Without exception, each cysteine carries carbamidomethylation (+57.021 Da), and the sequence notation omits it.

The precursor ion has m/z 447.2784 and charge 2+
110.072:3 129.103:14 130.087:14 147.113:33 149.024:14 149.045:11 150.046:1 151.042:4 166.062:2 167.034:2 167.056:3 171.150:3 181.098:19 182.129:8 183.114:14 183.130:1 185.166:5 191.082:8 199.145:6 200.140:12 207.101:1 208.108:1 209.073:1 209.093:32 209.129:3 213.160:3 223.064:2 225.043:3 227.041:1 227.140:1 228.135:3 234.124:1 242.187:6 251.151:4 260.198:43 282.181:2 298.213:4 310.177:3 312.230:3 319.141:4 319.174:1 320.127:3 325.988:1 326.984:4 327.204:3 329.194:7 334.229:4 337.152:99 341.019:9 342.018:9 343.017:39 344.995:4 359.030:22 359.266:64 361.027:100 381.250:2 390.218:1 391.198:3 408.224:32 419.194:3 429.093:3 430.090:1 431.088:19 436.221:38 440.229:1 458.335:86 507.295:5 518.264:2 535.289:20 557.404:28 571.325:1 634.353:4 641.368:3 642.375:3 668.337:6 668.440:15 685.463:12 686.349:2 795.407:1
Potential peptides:
1. (pyro)-QPQVVVLK [near certain, 99%]
Mods: cyclisation to pyroglutamate on the N-terminus; Elemental formula: C42H72N10O11; Share of listed intensity explained: 65%; Backbone bonds with an ion: 6 of 7; Source protein: Uncharacterized protein KIAA1143 (KIAA1143, Q96AT1); Location: 56-63; Organism: Homo sapiens; Measured neutral mass: 892.542 Da; Order taken from the database: Q1-P2
Interpreted peaks:
* 147.113 = y(1)
* 260.198 = y(2)
* 359.266 = y(3)
* 458.335 = y(4)
* 557.404 = y(5)
* 685.463 = y(6)
* 209.093 = b(2)
* 337.152 = b(3)
* 436.221 = b(4)
* 535.289 = b(5)
* 634.353 = b(6)
* 129.103 = y(1)-H2O
* 130.087 = y(1)-NH3
* 242.187 = y(2)-H2O
* 668.440 = y(6)-NH3
* 191.082 = b(2)-H2O
* 319.141 = b(3)-H2O
* 320.127 = b(3)-NH3
* 419.194 = b(4)-NH3
* 518.264 = b(5)-NH3
* 181.098 = a(2)
* 408.224 = a(4)
* 507.295 = a(5)
* 171.150 = int VV-CO
* 185.166 = int VL-CO
* 199.145 = int VV
* 200.140 = int QV-CO
* 213.160 = int VL
* 228.135 = int QV
* 298.213 = int VVV
* 312.230 = int VVL
* 327.204 = int QVV

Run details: Material from Homo sapiens was analysed. Fragmentation used: HCD.